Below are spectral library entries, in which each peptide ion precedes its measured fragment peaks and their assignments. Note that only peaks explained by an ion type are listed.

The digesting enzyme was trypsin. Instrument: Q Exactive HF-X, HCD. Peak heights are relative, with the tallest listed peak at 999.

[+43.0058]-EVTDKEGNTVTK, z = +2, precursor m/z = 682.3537
(102.057, 64) Imm-E, (129.104, 481) y1-H2O, (130.088, 149) y1-NH3,
(145.063, 93) a1, (147.115, 450) y1, (173.058, 701) b1,
(230.154, 130) y2-H2O, (244.133, 106) a2, (248.164, 701) y2,
(272.128, 320) b2, (345.182, 65) a3, (347.234, 210) y3,
(438.750, 136) y8 2+, (448.283, 59) y4, (546.789, 380) y10 2+,
(596.322, 469) y11 2+, (616.304, 83) b5, (619.347, 367) y6,
(673.336, 154) precursor-H2O 2+, (673.828, 999) precursor-NH3 2+, (728.327, 63) b6-NH3,
(748.393, 312) y7, (876.493, 182) y8, (991.522, 295) y9,
(1017.465, 50) b9, (1092.572, 341) y10
Confidence: high

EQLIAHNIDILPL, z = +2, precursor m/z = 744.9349
(101.073, 11) Imm-Q, (200.142, 10) int(NI-CO), (211.147, 21) y2-H2O,
(227.179, 11) int(LI), (228.138, 11) int(NI), (229.158, 999) y2,
(240.101, 12) b2-H2O, (258.112, 15) b2, (342.244, 49) y3,
(353.187, 12) b3-H2O, (371.196, 11) b3, (517.774, 33) b9 2+,
(692.381, 28) b6, (806.430, 38) b7, (919.509, 43) b8,
(1016.530, 37) b9-H2O, (1034.540, 110) b9, (1119.635, 22) a10,
(1129.617, 24) b10-H2O, (1147.627, 151) b10, (1242.698, 22) b11-H2O,
(1243.683, 23) b11-NH3, (1260.713, 148) b11
Confidence: very high

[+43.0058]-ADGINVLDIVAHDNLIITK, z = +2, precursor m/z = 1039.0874
(129.104, 103) y1-H2O, (147.115, 238) y1, (230.080, 201) b2,
(230.153, 108) y2-H2O, (248.163, 645) y2, (285.158, 117) int(GIN),
(287.102, 999) b3, (361.249, 461) y3, (372.193, 172) a4,
(400.188, 791) b4, (514.228, 368) b5, (596.278, 113) b6-NH3,
(613.302, 852) b6, (701.460, 102) y6, (726.378, 94) b7,
(732.943, 107) y13 2+, (816.491, 149) y7, (839.490, 141) y15 2+,
(841.391, 309) b8, (924.538, 159) y17 2+, (953.548, 290) y8,
(982.051, 227) y18 2+, (1024.592, 406) y9, (1030.560, 188) precursor-NH3 2+,
(1123.653, 376) y10, (1236.732, 174) y11, (1261.643, 95) b12,
(1262.647, 126) b12 M+1, (1351.778, 432) y12, (1464.859, 410) y13,
(1603.813, 125) b15, (1677.951, 107) y15, (1678.964, 126) y15 M+1
Confidence: high